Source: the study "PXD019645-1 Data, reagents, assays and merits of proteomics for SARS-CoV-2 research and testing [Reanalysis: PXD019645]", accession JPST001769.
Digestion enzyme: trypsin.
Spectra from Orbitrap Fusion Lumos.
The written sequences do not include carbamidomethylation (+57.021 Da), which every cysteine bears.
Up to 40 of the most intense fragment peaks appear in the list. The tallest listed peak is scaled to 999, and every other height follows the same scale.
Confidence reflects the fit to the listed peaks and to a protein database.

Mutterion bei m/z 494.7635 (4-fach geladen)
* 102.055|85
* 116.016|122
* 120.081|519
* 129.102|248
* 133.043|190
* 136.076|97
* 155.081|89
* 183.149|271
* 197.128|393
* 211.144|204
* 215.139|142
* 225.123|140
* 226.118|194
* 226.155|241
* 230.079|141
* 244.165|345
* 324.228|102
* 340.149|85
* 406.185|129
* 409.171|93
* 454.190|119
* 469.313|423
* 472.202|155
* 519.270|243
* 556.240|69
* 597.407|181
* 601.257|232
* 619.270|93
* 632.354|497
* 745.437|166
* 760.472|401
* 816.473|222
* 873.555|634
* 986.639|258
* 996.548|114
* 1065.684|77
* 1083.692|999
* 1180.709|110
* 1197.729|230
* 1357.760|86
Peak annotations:
102.055  a1
120.081  imm(F)
129.102  y1-H2O
133.043  imm(C(cam))
136.076  imm(Y)
183.149  int(PI-CO)
211.144  int(PI)
215.139  a2
225.123  b2-H2O
226.155  y2-H2O
230.079  int(DN)
244.165  y2
324.228  int(PII)
340.149  b3-H2O
454.190  b4-H2O
469.313  y4
472.202  b4
597.407  y5
601.257  b5-H2O
619.270  b5
760.472  y6
873.555  y7
986.639  y8
1083.692  y9
1180.709  y10-NH3
1197.729  y10
1357.760  y11
Possible sequences:
1. ELDNFCNPIIYKPKPK - 0.99
Modifications: only the fixed ones | Elemental formula: C91H142N22O25S | Monoisotopic mass: 1975.0237 Da | Mass error: +0.6 ppm | Matched intensity: 74% | Cleavages seen: 10 of 15 | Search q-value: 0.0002 | Order not fixed by the main ion series: E1-N4, P13-K14, P15-K16